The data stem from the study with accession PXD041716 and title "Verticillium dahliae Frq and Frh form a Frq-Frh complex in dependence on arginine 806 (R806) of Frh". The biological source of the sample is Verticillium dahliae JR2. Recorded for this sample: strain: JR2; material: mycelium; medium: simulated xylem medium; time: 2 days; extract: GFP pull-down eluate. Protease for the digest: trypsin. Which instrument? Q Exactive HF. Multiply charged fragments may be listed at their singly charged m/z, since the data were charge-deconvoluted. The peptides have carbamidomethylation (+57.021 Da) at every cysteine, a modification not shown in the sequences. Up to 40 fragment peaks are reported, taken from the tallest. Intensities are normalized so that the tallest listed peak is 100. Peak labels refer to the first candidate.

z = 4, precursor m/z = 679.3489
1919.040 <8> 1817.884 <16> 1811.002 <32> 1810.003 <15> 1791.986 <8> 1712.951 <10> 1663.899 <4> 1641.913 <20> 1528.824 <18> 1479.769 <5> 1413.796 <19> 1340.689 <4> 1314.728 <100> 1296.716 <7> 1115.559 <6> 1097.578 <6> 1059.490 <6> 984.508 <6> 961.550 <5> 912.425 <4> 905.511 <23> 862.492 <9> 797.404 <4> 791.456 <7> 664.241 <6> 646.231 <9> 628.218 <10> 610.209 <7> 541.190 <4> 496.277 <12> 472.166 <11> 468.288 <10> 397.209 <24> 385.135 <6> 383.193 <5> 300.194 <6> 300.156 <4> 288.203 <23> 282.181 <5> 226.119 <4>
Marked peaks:
y12 1314.728
y17 iso1 1811.002
internal-PAID 397.209
y17^2+ 905.511
y15 1641.913
y13 1413.796
y14 1528.824
y17 1810.003
internal-PAIDV 496.277
b5-H2O 472.166
y4 468.288
y16 1712.951
b7-H2O 646.231
y8 862.492
y17-H2O 1791.986
y12-H2O 1296.716
y7 791.456
b7 664.241
b4-H2O 385.135
internal-PAI 282.181
y9 961.550
internal-QP 226.119
internal-AID 300.156
Proposed peptide: ESADSSSLQPAIDVPQQVAHSVHLAK (fairly high)
PTMs: none
Monoisotopic mass: 2713.3671 Da
Bond coverage: 11 of 25
Order not fixed by the main ion series: E1-S7, L8-Q9, P15-Q17, H20-V22, H23-K26